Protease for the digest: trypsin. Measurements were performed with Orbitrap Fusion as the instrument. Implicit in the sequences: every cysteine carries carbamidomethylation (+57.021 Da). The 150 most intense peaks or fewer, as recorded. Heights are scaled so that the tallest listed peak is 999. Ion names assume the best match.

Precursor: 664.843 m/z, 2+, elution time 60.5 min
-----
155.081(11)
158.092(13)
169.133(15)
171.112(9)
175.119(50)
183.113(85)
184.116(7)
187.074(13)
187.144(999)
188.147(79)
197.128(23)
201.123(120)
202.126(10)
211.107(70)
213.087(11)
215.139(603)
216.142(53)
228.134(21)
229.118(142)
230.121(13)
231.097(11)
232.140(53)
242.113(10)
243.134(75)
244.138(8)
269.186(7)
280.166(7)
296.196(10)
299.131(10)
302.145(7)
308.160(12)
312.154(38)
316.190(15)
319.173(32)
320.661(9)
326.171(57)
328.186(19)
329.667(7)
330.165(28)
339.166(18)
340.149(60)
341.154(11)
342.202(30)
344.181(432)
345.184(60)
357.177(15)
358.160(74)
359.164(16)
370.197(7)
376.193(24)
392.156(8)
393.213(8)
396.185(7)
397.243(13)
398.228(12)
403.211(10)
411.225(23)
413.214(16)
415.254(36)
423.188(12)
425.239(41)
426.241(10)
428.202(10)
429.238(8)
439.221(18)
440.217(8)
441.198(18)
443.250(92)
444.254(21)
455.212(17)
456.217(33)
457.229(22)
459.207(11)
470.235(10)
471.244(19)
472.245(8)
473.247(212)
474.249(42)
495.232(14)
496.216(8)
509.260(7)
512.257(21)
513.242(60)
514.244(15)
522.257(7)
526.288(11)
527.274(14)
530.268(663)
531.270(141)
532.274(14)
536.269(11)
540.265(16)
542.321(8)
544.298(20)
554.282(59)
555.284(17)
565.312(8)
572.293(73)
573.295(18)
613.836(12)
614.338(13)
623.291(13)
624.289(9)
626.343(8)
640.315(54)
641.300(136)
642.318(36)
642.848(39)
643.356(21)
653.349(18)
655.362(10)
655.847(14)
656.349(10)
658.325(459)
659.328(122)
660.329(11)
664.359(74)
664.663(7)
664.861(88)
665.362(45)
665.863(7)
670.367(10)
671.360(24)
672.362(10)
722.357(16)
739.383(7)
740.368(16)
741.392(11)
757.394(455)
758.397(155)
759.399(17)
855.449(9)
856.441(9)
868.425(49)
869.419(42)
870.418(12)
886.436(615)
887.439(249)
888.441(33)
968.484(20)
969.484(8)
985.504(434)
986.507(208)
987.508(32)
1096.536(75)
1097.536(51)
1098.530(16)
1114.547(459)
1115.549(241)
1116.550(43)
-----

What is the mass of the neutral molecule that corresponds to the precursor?
1327.671 Da = 2 × (m/z − 1.00728).

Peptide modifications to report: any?
Negative.

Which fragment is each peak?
{"175.12": "y1", "232.14": "y2", "319.17": "y3", "376.19": "y4", "473.25": "y5", "530.27": "y6", "658.33": "y7", "329.67": "y7^2+", "757.39": "y8", "886.44": "y9", "985.50": "y10", "1114.55": "y11", "215.14": "b2", "344.18": "b3", "443.25": "b4", "572.29": "b5", "671.36": "b6", "856.44": "b8", "158.09": "y1-17", "302.15": "y3-17", "456.22": "y5-17", "512.26": "y6-18", "513.24": "y6-17", "640.32": "y7-18", "641.30": "y7-17", "320.66": "y7-18^2+", "739.38": "y8-18", "740.37": "y8-17", "370.20": "y8-18^2+", "868.43": "y9-18", "968.48": "y10-17", "1096.54": "y11-18", "197.13": "b2-18", "326.17": "b3-18", "425.24": "b4-18", "554.28": "b5-18", "653.35": "b6-18", "187.14": "a2", "316.19": "a3", "415.25": "a4", "544.30": "a5", "155.08": "int GP", "201.12": "int EV-28", "211.11": "int EV-18", "228.13": "int VQ", "229.12": "int EV", "242.11": "int PGS", "243.13": "int LE", "328.19": "int VEV", "339.17": "int EVQ-18", "340.15": "int EVE-18", "342.20": "int LEV", "357.18": "int EVQ", "358.16": "int EVE", "457.23": "int EVEV", "471.24": "int LEVE", "188.15": "a2 iso1", "202.13": "int EV-28 iso1", "216.14": "b2 iso1", "230.12": "int EV iso1", "244.14": "int LE iso1", "341.15": "int EVE-18 iso1", "345.18": "b3 iso1", "359.16": "int EVE iso1", "426.24": "b4-18 iso1", "444.25": "b4 iso1", "472.25": "int LEVE iso1", "474.25": "y5 iso1", "514.24": "y6-17 iso1", "531.27": "y6 iso1", "532.27": "y6 iso2", "555.28": "b5-18 iso1", "573.30": "b5 iso1", "659.33": "y7 iso1", "660.33": "y7 iso2", "672.36": "b6 iso1", "758.40": "y8 iso1", "759.40": "y8 iso2", "887.44": "y9 iso1", "888.44": "y9 iso2", "969.48": "y10-17 iso1", "986.51": "y10 iso1", "987.51": "y10 iso2", "1097.54": "y11-18 iso1", "1098.53": "y11-18 iso2", "1115.55": "y11 iso1", "1116.55": "y11 iso2"}

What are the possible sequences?
TLEVEVQGPGSGR, probability 99%

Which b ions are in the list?
b2, b3, b4, b5, b6 and b8.

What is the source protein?
Small ribosomal subunit protein uS11 (rpsK, Q5LW33, Ruegeria pomeroyi), residues 82 to 94.